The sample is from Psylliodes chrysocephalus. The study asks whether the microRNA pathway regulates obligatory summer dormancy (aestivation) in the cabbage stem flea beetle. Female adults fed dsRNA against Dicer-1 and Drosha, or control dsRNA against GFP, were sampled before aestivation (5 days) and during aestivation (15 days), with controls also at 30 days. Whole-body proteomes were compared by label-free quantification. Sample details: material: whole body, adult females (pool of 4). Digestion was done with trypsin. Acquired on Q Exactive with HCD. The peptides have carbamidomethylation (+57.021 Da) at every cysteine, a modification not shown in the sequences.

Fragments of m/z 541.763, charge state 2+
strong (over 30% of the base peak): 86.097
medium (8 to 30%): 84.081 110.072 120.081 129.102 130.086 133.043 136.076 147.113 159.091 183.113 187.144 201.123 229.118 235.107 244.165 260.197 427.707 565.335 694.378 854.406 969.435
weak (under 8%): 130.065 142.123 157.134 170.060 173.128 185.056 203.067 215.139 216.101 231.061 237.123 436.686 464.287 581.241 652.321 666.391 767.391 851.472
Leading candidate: LDCETGFLK [99%]
Cleavages seen: 7 of 8
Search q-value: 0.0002
Protein match: Fibrillin-2 (PSYICH_LOCUS12308, A0A9P0GJ41)
Observed mass: 1081.511 Da
Order taken from the database: G6-F7
Identified fragments: {"K-NH3 immonium": 84.081, "L/I immonium": 86.097, "F immonium": 120.081, "y1-H2O": 129.102, "y1-NH3": 130.086, "C(cam) immonium": 133.043, "y1": 147.113, "a2": 201.123, "b2": 229.118, "y2": 260.197, "y7²⁺": 427.707, "y4": 464.287, "y5": 565.335, "y6": 694.378, "y7": 854.406, "y8": 969.435}